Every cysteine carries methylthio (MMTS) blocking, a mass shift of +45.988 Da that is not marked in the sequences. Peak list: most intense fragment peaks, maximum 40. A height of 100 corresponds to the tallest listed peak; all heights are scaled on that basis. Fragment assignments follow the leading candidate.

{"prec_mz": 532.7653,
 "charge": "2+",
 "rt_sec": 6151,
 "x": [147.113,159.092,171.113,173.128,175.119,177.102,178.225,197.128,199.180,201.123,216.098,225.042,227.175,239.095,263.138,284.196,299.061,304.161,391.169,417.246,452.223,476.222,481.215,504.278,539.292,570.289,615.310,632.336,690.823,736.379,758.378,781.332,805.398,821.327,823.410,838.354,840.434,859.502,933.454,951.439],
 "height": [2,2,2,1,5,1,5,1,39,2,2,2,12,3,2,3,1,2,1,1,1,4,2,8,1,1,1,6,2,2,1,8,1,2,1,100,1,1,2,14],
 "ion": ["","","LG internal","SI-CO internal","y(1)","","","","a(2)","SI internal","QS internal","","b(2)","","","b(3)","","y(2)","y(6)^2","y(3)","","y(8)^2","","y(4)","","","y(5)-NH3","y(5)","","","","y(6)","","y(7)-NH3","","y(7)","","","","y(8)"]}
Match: LLGCQSIER
Posterior probability: 99%
Mods: only the fixed ones
Matched intensity: 85%
Bond coverage: 8 of 8
Species: Mus musculus
Stretches of unproven order: none

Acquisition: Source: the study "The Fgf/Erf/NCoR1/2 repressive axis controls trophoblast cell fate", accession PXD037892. Taxonomy: Mus musculus. Recorded for this sample: strain: TSGFP trophoblast stem cell line; material: trophoblast stem cells; genotype: Tbl1x-3xFlag overexpression; treatment: PD0325901; dose: 3 µM; extract: anti-FLAG co-immunoprecipitation of nuclear extract, on-bead digest; method: Orbitrap Fusion Lumos. enzyme=trypsin. Peptide fragmentation: HCD.